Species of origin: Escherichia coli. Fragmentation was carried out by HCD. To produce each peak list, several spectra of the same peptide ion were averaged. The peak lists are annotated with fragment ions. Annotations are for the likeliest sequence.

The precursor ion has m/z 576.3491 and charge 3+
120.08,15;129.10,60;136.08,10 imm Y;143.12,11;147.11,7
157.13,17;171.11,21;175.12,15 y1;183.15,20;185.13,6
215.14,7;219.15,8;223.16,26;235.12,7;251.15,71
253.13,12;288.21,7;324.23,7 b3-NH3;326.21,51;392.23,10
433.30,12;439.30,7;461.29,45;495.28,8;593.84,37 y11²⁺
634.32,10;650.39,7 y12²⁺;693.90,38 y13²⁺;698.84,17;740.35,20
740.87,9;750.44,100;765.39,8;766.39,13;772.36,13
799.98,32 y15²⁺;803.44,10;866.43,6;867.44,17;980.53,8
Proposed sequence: KVISLPAPLRGSAVYR - 90%
Mods: none
Chemical formula: C79H135N23O20
Calculated mass: 1726.0254 Da
Explained intensity: 18%
Source protein: Anaerobic glycerol-3-phosphate dehydrogenase subunit A (glpA, P0A9C0)
Residues: 399-414
Taxon: Escherichia coli
Stretches of unproven order: V2-I3, P6-Y15